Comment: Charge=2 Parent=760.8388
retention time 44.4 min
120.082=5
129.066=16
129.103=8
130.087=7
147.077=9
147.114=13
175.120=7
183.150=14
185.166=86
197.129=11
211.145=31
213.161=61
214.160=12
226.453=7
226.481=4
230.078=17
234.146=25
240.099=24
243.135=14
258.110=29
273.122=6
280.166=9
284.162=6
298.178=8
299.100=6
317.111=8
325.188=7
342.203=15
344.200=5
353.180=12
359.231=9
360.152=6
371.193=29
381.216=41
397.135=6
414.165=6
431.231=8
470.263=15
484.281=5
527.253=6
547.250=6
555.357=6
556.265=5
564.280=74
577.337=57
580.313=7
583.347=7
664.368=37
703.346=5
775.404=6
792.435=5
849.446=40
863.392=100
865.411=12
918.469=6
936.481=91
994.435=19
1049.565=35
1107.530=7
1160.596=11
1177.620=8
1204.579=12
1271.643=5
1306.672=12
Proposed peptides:
1. DNSPLMPSDPYER [99%]
Modifications: none
Intensity explained: 25%
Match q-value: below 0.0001
Neutral mass: 1519.663 Da
Residues the ladder does not order: D1-N2, P7-D9, P10-E12
Labelled peaks:
175.120	y1+
230.078	b2+
280.166	internal-SPL-H2O
298.178	internal-SPL
299.100	b3-H2O+
317.111	b3+
397.135	b4-NH3+
414.165	b4+
527.253	b5+
547.250	y4-NH3+
564.280	y4+
863.392	y7+
994.435	y8+
1107.530	y9+
1204.579	y10+
Probably mixed in: VLEQLSGQSPVFSK, charge 2, m/z 759.91; its peaks: y1+ 147.114, b2+ 213.161, y2+ 234.146, b3+ 342.203, y3+ 381.216, b4+ 470.263, y5+ 577.337, b5+ 583.347, y6+ 664.368, y7+ 792.435, y8+ 849.446, y9+ 936.481, y10+ 1049.565, y12+ 1306.672

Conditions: The protease used was trypsin. For these spectra the fragmentation method was HCD.